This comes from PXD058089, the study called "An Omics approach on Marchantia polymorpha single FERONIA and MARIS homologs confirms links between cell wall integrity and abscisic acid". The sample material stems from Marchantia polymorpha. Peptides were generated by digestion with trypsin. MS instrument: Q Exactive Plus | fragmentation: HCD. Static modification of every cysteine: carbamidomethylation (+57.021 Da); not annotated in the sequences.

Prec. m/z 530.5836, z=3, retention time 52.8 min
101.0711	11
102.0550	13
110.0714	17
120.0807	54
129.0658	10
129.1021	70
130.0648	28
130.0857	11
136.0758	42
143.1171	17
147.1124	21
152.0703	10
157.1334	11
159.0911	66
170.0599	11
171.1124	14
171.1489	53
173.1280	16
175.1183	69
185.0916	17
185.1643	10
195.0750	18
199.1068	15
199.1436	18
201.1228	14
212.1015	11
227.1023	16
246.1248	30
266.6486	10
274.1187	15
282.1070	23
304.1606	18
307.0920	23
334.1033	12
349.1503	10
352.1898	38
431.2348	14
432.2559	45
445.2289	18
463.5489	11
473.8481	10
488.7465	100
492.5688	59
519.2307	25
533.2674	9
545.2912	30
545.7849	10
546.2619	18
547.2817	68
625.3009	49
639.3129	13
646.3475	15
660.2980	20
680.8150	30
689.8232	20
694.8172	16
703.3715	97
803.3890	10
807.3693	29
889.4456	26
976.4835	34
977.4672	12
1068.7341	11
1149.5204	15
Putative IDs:
#1 NPECLSWGVDKER (high, 99%)
Modified residues: only the fixed ones; Mass error: -0.9 ppm; Explained intensity: 56%; Bond coverage: 12 of 12; Order not fixed by the main ion series: none
Interpreted peaks:
101.0711	11 "?"
102.0550	13 "immonium E"
110.0714	17 "?"
120.0807	54 "?"
129.0658	10 "?"
129.1021	70 "?"
130.0648	28 "?"
130.0857	11 "?"
136.0758	42 "?"
143.1171	17 "?"
147.1124	21 "?"
152.0703	10 "?"
157.1334	11 "?"
159.0911	66 "immonium W"
170.0599	11 "?"
171.1124	14 "?"
171.1489	53 "?"
173.1280	16 "int LS-CO"
175.1183	69 "y1"
185.0916	17 "?"
185.1643	10 "?"
195.0750	18 "b2-NH3"
199.1068	15 "int PE-CO"
199.1436	18 "?"
201.1228	14 "int LS"
212.1015	11 "b2"
227.1023	16 "int PE"
246.1248	30 "int CL-CO"
266.6486	10 "?"
274.1187	15 "int CL"
282.1070	23 "?"
304.1606	18 "y2"
307.0920	23 "?"
334.1033	12 "?"
349.1503	10 "?"
352.1898	38 "y6 2+"
431.2348	14 "?"
432.2559	45 "y3"
445.2289	18 "y7 2+"
463.5489	11 "?"
473.8481	10 "?"
488.7465	100 "y8 2+"
492.5688	59 "y12 3+"
519.2307	25 "?"
533.2674	9 "?"
545.2912	30 "y9 2+"
545.7849	10 "?"
546.2619	18 "?"
547.2817	68 "y4"
625.3009	49 "y10 2+"
639.3129	13 "?"
646.3475	15 "y5"
660.2980	20 "?"
680.8150	30 "y11-H2O 2+"
689.8232	20 "y11 2+"
694.8172	16 "?"
703.3715	97 "y6"
803.3890	10 "?"
807.3693	29 "?"
889.4456	26 "y7"
976.4835	34 "y8"
977.4672	12 "?"
1068.7341	11 "?"
1149.5204	15 "?"
Probable second peptide in the scan: VVLKDVQFNDQQR [z=3] - b2 199.1436, y3 431.2348, y4 546.2619, y6 807.3693, y9 1149.5204